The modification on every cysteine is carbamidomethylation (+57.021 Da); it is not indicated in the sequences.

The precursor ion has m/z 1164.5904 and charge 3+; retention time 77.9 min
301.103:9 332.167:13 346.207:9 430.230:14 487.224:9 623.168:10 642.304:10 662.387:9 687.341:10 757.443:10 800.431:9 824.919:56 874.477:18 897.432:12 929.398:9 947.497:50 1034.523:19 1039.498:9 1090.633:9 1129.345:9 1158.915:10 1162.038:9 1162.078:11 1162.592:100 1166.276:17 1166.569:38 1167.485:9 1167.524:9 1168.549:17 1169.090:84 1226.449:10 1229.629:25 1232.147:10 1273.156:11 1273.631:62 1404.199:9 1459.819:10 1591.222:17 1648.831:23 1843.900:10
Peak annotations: 824.92 = y_14^2, 947.50 = b_8, 1229.63 = y_21^2, 1648.83 = y_14, 1034.52 = b_9, 332.17 = b_3, 1273.16 = y_22^2, 687.34 = b_6, 1158.92 = precursor-NH3^3, 1843.90 = b_16, 346.21 = y_3
Top candidate: MSLVQQFISPENLDIQPTFQNESSWLLAQK
Reliability: low
Observed mass: 3490.749 Da

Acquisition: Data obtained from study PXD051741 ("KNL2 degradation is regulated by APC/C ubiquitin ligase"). Origin (species): Arabidopsis thaliana. Sample conditions: extract: IgG bead affinity purification, in-gel tryptic digest. Digestion protease: trypsin. The spectra were recorded on maXis.